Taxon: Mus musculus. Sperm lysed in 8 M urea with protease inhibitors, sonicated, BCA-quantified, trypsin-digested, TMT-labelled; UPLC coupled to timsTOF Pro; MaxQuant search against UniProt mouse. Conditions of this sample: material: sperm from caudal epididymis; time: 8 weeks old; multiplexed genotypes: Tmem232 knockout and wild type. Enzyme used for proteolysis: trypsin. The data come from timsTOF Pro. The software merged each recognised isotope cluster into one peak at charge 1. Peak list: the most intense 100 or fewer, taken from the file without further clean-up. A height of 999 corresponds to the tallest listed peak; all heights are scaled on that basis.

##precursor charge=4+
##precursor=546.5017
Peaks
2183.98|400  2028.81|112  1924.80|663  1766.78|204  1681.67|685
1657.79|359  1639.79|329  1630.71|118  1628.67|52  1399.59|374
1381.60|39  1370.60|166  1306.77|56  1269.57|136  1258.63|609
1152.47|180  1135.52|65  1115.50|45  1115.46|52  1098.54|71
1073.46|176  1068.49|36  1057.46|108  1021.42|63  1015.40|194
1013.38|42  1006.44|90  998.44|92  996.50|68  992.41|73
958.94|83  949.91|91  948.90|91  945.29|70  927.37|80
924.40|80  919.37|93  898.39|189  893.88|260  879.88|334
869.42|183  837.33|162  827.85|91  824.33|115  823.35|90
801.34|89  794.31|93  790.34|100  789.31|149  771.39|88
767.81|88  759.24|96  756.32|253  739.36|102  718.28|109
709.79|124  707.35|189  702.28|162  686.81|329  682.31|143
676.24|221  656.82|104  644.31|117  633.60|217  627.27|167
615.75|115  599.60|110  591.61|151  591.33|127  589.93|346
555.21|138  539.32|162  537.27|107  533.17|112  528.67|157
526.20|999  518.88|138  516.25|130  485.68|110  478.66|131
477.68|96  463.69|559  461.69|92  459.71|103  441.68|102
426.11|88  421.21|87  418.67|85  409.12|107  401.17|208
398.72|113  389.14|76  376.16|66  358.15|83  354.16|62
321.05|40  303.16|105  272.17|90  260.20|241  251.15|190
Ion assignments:
m/z 251.15: b2
m/z 260.20: y2
m/z 401.17: int. DER
m/z 463.69: b7²⁺
m/z 526.20: b4
m/z 591.61: y14³⁺
m/z 767.81: b12-H2O²⁺
m/z 1152.47: b9
m/z 1639.79: y13-H2O
m/z 1657.79: y13
m/z 1681.67: b13
Assignment: HLC[Carbamidomethyl]DERDPEREDELELK
Posterior probability: 90%
Not ruled out: none in contention
Theoretical neutral mass: 2181.9961 Da | Matched intensity: 25% | Cleavages seen: 7 of 16 | From protein: Spermatogenesis-associated protein 6 (Spata6, Q3U6K5) | Position in protein: 396-412 | Taxon: Mus musculus | Observed mass: 2181.978 Da | Residues the ladder does not order: H1-L2, E5-D7, P8-E9, R10-E13, L14-E15, L16-K17